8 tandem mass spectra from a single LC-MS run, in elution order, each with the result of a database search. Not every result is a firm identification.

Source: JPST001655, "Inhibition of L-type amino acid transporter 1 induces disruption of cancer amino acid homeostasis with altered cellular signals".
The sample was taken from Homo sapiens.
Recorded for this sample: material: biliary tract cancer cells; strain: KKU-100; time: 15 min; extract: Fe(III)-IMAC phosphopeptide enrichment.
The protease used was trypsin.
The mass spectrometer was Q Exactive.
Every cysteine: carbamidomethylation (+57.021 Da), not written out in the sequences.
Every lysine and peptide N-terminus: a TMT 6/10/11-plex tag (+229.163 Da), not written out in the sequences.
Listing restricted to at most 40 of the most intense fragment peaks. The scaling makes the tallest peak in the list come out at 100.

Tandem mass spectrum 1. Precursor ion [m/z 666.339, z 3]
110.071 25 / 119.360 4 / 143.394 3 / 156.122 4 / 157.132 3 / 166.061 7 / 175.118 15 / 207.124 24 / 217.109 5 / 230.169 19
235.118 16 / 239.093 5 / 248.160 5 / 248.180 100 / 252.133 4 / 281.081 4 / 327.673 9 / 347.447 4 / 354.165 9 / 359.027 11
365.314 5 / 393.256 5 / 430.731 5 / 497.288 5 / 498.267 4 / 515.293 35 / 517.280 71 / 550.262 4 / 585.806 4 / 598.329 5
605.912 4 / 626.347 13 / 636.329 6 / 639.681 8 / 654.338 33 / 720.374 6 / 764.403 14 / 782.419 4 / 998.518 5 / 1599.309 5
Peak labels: none made
Possible sequences: no confident match
Measured neutral mass: 1995.995 Da

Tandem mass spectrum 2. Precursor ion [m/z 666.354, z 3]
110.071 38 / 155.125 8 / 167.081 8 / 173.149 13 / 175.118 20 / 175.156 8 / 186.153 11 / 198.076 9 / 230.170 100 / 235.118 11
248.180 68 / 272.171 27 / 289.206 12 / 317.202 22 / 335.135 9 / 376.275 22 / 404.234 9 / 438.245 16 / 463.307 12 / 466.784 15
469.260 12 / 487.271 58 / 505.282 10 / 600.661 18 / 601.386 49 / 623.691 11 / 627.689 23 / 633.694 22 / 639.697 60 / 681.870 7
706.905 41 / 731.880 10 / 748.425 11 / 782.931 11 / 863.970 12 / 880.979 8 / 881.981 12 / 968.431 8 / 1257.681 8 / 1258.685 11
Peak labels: none made
Possible sequences: no peptide assigned
Measured neutral mass: 1996.040 Da

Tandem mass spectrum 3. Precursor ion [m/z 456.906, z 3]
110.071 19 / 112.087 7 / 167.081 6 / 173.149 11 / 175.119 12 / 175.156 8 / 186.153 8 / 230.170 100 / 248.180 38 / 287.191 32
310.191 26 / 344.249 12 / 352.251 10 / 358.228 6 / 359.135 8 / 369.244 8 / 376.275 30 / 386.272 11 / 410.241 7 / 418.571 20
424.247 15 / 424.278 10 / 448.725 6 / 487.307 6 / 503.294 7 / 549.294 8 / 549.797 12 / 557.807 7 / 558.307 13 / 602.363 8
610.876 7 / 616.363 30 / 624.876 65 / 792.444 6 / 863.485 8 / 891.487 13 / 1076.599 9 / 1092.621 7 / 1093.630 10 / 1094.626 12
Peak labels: none made
Possible sequences: no confident match
Measured neutral mass: 1367.696 Da

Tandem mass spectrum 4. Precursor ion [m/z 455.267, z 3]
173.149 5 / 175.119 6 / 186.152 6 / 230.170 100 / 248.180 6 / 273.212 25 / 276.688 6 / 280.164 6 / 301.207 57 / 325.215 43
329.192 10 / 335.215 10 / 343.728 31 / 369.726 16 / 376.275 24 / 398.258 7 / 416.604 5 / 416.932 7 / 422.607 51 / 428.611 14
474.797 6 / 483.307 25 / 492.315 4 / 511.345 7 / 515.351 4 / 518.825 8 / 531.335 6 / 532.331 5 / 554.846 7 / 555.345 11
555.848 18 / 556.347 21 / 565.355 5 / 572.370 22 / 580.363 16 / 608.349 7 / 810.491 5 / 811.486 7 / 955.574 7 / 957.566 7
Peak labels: none made
Possible sequences: none found
Measured neutral mass: 1362.779 Da

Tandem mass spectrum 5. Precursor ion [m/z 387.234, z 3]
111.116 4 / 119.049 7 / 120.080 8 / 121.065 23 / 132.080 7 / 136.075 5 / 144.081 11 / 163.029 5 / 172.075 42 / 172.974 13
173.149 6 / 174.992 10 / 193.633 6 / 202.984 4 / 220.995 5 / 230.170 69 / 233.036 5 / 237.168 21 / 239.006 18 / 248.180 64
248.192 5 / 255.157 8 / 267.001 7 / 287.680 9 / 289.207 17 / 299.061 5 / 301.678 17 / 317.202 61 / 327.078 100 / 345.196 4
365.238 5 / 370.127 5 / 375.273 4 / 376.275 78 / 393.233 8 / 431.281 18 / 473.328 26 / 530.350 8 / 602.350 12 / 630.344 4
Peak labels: none made
Possible sequences: unassigned
Measured neutral mass: 1158.680 Da

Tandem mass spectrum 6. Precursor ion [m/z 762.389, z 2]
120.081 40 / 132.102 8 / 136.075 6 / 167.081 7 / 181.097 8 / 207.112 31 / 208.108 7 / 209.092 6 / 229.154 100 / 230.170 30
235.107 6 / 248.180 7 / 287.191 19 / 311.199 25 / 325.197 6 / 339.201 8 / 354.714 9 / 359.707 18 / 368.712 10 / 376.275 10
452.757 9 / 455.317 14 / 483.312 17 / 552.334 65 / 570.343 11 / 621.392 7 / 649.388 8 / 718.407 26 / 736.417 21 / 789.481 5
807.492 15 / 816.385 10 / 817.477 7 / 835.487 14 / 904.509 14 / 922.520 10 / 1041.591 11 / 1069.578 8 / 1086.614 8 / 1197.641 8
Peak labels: none made
Possible sequences: no reliable match
Measured neutral mass: 1522.763 Da

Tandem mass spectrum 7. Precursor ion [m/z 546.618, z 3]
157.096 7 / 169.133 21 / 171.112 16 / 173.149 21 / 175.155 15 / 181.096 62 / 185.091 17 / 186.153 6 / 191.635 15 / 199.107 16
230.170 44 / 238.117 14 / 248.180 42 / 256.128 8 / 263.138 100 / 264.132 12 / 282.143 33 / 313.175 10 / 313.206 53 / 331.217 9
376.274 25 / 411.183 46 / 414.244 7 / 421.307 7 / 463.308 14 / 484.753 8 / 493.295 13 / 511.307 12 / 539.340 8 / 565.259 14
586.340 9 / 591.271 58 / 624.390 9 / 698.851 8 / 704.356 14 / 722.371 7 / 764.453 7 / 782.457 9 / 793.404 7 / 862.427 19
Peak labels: none made
Possible sequences: none found
Measured neutral mass: 1636.832 Da

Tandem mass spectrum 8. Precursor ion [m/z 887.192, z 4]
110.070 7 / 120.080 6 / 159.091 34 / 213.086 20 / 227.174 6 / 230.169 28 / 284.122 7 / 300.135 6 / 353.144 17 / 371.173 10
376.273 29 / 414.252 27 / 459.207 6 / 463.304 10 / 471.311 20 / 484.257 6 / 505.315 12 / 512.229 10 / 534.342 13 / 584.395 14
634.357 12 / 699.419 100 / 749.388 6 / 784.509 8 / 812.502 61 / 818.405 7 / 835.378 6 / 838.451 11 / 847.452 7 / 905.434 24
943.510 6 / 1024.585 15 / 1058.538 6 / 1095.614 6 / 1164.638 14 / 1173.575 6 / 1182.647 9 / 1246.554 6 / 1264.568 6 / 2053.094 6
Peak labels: none made
Possible sequences: not identified
Measured neutral mass: 3544.739 Da